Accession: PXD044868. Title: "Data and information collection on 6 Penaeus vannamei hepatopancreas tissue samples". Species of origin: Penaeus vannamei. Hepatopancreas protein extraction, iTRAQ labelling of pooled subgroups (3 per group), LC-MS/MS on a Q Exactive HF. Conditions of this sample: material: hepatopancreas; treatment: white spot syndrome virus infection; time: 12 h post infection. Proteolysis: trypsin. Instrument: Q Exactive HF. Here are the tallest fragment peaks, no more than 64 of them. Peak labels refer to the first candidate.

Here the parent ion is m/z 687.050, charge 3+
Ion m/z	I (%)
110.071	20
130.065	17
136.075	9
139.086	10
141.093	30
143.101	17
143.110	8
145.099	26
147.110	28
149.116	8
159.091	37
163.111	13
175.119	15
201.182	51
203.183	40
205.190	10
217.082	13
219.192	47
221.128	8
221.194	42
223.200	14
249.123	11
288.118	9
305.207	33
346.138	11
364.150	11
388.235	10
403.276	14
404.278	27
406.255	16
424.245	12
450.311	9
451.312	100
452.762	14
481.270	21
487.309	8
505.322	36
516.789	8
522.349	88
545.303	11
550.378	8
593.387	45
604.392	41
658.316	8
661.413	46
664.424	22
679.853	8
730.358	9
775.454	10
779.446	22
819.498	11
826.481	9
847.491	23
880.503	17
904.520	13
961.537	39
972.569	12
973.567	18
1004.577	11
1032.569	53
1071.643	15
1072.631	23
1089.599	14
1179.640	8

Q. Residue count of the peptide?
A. Residue count: 15.

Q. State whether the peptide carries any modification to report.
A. Yes. Reportable: an iTRAQ 8-plex tag on the N-terminus and an iTRAQ 8-plex tag on K15.

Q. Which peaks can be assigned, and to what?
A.
- y1 +K[iTRAQ8plex], 451.31
- y2 +A, 522.35
- y3 +A, 593.39
- y4 +A, 664.42
- y5 +D, 779.45
- y6 +T, 880.50
- b1 +[iTRAQ8plex]-T, 406.26
- b2 +V, 505.32
- b3 +V, 604.39
- b4 +G, 661.41
- b5 +W, 847.49
- b6 +G, 904.52
- b7 +G, 961.54
- b8 +A, 1032.57
- b9 +F, 1179.64
- b2-H2O, 487.31
- a5, 819.50
- a8, 1004.58
- TD internal, 217.08
- FT-CO internal, 221.13
- FT internal, 249.12
- TDA internal, 288.12
- FTD-H2O internal, 346.14
- FTD internal, 364.15
- immonium W, 159.09

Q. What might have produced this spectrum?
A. {"[iTRAQ8plex]-TVVGWGGAFTDAAAK[iTRAQ8plex]": "99%"}